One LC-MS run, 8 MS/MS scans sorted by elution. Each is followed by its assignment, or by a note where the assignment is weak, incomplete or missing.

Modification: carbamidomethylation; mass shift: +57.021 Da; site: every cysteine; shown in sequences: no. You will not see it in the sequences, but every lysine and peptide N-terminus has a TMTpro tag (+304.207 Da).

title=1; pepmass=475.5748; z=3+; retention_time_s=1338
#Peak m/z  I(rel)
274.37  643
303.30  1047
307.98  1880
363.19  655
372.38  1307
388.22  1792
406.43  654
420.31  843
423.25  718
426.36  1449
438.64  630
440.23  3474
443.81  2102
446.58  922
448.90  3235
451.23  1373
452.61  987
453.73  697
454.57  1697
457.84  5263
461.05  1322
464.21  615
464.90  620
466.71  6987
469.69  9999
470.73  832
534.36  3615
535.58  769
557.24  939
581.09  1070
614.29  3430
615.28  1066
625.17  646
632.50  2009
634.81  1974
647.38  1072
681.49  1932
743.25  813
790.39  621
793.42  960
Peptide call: TQFEGMNHR selected as M+1
How sure: almost certain
Could also be: none found
Chemical formula: C54[13C]7H95N17[15N]2O18S | Share of listed intensity explained: 38% | From protein: Nesprin-2 (SYNE2, Q8WXH0) | Organism: Homo sapiens
Annotation:
  469.69 precursor-18^3
  534.36 b(2)
  614.29 y(5)
  681.49 b(3)
  307.98 y(5)^2
  426.36 y(3)
  372.38 y(6)^2
  615.28 y(5) isotope
  557.24 y(4)
  743.25 y(6)
  363.19 y(6)-18^2
  406.43 b(1)

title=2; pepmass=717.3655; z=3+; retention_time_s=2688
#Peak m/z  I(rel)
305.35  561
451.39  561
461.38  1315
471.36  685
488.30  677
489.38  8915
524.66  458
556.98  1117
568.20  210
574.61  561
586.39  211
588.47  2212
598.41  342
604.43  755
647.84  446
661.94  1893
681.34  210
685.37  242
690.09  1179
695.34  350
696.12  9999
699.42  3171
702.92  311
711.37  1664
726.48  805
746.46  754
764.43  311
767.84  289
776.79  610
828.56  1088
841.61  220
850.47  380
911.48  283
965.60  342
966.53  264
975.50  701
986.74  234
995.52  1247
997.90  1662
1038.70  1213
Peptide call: GNQAAYEHFETM[+15.9949]K
How sure: almost certain
Could also be: none found
Chemical formula: C82[13C]14H146N20[15N]4O29S | Precursor error: -0.6 ppm | Share of listed intensity explained: 37% | From protein: Vinculin (VCL, P18206) | Organism: Homo sapiens | Cleavage: one end was not made by the enzyme
Annotation:
  699.42 y(3)
  588.47 b(8)^2
  661.94 b(9)^2
  711.37 precursor-18^3
  1038.70 b(7)
  556.98 y(6)^2
  828.56 y(4)
  726.48 b(10)^2
  604.43 b(3)
  746.46 b(5)
  975.50 y(5)
  488.30 y(5)^2
  451.39 y(1)
  850.47 b(12)^2
  598.41 y(2)
  702.92 y(8)^2
  586.39 b(3)-18

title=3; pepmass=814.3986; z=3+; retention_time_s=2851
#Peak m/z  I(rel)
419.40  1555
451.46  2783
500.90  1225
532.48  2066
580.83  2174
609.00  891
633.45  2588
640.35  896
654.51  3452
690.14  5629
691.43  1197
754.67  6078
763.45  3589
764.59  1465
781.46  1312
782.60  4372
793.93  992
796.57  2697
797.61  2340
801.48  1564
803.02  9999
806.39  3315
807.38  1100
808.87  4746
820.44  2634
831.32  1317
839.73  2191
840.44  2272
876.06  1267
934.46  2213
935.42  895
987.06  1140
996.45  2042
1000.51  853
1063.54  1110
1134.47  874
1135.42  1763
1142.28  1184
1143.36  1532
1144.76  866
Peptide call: SAPMN[+0.9840]GHCFAENGPSQK
How sure: almost certain
Could also be: none found
Chemical formula: C91[13C]14H163N25[15N]4O33S2 | Precursor error: -0.9 ppm | Share of listed intensity explained: 46% | From protein: ERBB receptor feedback inhibitor 1 (ERRFI1, Q9UJM3) | Organism: Homo sapiens
Annotation:
  754.67 b(11)^2
  690.14 b(10)^2
  763.45 y(4)
  654.51 b(9)^2
  806.39 b(5)
  820.44 y(5)
  934.46 y(6)
  839.73 b(13)^2
  580.83 b(8)^2
  764.59 y(4) isotope
  876.06 y(13)^2
  500.90 b(7)^2
  691.43 b(4)
  987.06 b(16)-18^2
  1063.54 y(7)
  807.38 b(5) isotope
  935.42 y(6) isotope
  1134.47 y(8)
  1000.51 b(7)

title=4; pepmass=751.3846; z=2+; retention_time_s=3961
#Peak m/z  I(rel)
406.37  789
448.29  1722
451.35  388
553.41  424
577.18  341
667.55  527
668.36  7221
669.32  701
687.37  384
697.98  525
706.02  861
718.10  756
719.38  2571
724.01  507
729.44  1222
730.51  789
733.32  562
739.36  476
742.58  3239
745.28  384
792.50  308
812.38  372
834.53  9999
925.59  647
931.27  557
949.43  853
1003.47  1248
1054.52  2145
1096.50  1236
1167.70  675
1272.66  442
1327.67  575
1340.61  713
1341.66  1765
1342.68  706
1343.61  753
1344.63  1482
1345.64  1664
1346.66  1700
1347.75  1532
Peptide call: TFN[+0.9840]GSIELCR
How sure: almost certain
Could also be: none found
Chemical formula: C58[13C]7H105N15[15N]2O21S | Precursor error: -1.4 ppm | Share of listed intensity explained: 58% | From protein: Rho guanine nucleotide exchange factor 2 (ARHGEF2, Q92974) | Organism: Homo sapiens
Annotation:
  834.53 y(7)
  668.36 b(3)
  742.58 precursor-18^2
  1054.52 b(7)
  448.29 y(3)
  1096.50 y(9)
  949.43 y(8)
  406.37 b(1)
  669.32 b(3) isotope
  1167.70 b(8)
  925.59 b(6)
  1327.67 b(9)
  553.41 b(2)
  812.38 b(5)
  577.18 y(4)

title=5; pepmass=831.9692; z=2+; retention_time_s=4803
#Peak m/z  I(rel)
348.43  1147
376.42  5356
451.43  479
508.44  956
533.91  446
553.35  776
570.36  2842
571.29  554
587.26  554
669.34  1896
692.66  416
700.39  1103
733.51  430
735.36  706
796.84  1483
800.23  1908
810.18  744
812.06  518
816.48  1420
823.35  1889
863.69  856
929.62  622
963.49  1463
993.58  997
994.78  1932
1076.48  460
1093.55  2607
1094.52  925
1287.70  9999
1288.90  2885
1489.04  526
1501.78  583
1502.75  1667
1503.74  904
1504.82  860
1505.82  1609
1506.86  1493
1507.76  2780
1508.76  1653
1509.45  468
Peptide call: APNLYMVPQGIR
How sure: almost certain
Could also be: none found
Chemical formula: C69[13C]7H124N18[15N]2O19S | Precursor error: -0.6 ppm | Share of listed intensity explained: 60% | From protein: Myoferlin (MYOF, Q9NZM1) | Organism: Homo sapiens
Annotation:
  1287.70 y(11)
  376.42 b(1)
  1288.90 y(11) isotope
  570.36 y(5) or b(3)-17
  1093.55 b(7)
  994.78 b(6)
  800.23 y(7)
  669.34 y(6)
  963.49 y(8)
  348.43 a(1)
  700.39 b(4)
  1094.52 b(7) isotope
  863.69 b(5)
  553.35 y(5)-17
  587.26 b(3)
  1489.04 b(11)

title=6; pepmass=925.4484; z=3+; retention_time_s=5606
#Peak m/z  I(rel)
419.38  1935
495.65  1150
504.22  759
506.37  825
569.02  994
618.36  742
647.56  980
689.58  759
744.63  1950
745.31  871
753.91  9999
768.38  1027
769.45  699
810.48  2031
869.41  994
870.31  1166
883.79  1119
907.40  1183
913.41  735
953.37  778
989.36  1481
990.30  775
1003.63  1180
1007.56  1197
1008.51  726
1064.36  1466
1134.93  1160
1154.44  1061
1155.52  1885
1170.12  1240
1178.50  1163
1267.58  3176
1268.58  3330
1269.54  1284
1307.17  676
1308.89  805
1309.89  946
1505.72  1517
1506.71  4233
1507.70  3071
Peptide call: NPCEDSFLPDTEGHTYVAFIR selected as M+2
How sure: highly likely
Could also be: none found
Chemical formula: C117[13C]7H183N29[15N]2O39S | Share of listed intensity explained: 30% | From protein: Protein O-linked-mannose beta-1,2-N-acetylglucosaminyltransferase 1 (POMGNT1, Q8WZA1) | Organism: Homo sapiens
Annotation:
  1267.58 b(8)
  744.63 y(13)-18^2
  419.38 b(1)
  1505.72 y(13)
  989.36 b(6)-18 or y(8)-17
  1007.56 b(6)
  883.79 b(13)^2 or y(15)^2
  1154.44 b(7)
  768.38 y(6)
  869.41 y(7)
  647.56 y(11)^2
  506.37 y(4)
  618.36 y(16)^3
  1008.51 b(6) isotope

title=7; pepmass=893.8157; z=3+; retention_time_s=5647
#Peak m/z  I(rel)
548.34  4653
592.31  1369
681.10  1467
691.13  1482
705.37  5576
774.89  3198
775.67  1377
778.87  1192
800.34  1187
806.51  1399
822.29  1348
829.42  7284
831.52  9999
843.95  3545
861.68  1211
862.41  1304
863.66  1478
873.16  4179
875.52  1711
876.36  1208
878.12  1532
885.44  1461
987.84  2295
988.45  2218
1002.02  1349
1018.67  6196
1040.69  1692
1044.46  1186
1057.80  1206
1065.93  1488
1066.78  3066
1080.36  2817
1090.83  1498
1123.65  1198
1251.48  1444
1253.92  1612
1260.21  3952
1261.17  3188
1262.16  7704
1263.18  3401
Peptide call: no confident match

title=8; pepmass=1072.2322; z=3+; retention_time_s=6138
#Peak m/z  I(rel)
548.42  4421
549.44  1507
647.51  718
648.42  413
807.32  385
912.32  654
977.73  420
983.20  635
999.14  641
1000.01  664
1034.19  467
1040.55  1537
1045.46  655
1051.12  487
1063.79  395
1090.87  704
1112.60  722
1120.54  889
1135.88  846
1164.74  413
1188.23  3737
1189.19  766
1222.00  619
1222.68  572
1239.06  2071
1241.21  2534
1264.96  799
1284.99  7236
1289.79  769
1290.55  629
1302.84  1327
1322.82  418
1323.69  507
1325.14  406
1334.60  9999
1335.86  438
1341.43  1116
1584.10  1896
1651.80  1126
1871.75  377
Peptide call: TSQSVSGEEIDAM[+15.9949]DVQQLSQIVPK selected as M+1
How sure: about even
Could also be: TSQ[+0.9840]SVSGEEIDAM[+15.9949]DVQQLSQIVPK - less likely; TSQSVSGEEIDAM[+15.9949]DVQ[+0.9840]QLSQIVPK - less likely
Annotation (first sequence):
  548.42 y(2)
  549.44 y(2) isotope
  1120.54 b(18)^2
  647.51 y(3)
  1322.82 b(10)
  1063.79 b(17)^2
  807.32 b(5)

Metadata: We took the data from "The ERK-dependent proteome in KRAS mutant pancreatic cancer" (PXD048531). Sample organism: Homo sapiens. Sample conditions: material: cultured cells; health: pancreatic ductal adenocarcinoma (KRAS mutant); extract: total peptides (global proteome); multiplexed conditions: SCH772984 1 uM vs vehicle (DMSO), 1 h and 24 h; fraction: 16. The proteins were cleaved with trypsin. MS/MS on Orbitrap Fusion Lumos, fragmentation by CID. Fragment tolerance: 0.5 m/z.